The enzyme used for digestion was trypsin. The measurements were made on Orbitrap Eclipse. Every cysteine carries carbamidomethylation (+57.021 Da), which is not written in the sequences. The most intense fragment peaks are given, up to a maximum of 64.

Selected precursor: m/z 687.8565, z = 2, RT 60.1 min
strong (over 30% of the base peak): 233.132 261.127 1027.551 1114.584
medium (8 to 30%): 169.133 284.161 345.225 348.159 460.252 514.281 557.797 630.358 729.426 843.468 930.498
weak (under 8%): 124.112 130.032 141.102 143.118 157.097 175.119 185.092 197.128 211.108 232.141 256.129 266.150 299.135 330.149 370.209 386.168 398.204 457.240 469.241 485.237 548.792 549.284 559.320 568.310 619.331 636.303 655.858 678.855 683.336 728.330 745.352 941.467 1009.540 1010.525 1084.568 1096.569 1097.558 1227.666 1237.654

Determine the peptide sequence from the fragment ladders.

Neutral precursor mass: 1373.698 Da, from m/z 687.8565 at charge 2+.

Reading the y ions from the C-terminus, with water plus a proton (19.018) as the start:
y1 175.119: +156.101 = R
y2 232.141: +57.022 = G
y3 345.225: +113.084 = L/I
y4 460.252: +115.027 = D
y5 559.320: +99.068 = V
y6 630.358: +71.038 = A
y7 729.426: +99.068 = V
y8 843.468: +114.042 = N
y9 930.498: +87.030 = S
y10 1027.551: +97.053 = P
y11 1114.584: +87.033 = S
y12 1227.666: +113.082 = L/I
Spacing between the final y ion and MH+: 147.04 = M(+15.99)

Stepping through the b ions from the N-terminus, beginning from a proton (1.007):
b2 261.127: +260.120 = maybe L/I + M(+15.99), or P + Y; order not shown
b3 348.159: +87.032 = S
b? 745.352: +397.193 = a stretch that the mass alone does not identify

Match = M[Oxidation]ISPSNVAVDIGR, mass (calc.) = 1373.697 Da. These steps cannot tell L from I.

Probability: 99%
Annotated peaks: y1+ at 175.119; y2+ at 232.141; y3+ at 345.225; y4+ at 460.252; y5+ at 559.320; y6+ at 630.358; y7+ at 729.426; y8+ at 843.468; y9+ at 930.498; y10+ at 1027.551; y10++ at 514.281; y11+ at 1114.584; y11++ at 557.797; y12+ at 1227.666; b2+ at 261.127; b3+ at 348.159; b7+ at 745.352; y9-NH3++ at 457.240; y10-H2O+ at 1009.540; y10-NH3+ at 1010.525; y11-H2O+ at 1096.569; y11-NH3+ at 1097.558; y11-H2O++ at 548.792; y11-NH3++ at 549.284; b2-CH4SO+ at 197.128; b3-CH4SO+ at 284.161; b3-H2O+ at 330.149; b7-NH3+ at 728.330; a2+ at 233.132; precursor-CH4SO++ at 655.858; precursor-H2O++ at 678.855; int(SP-CO) at 157.097; int(SP) at 185.092; int(PSN) at 299.135; int(SPSN) at 386.168; int(PSNV) at 398.204; int(PSNVA) at 469.241; int(PSNVAV) at 568.310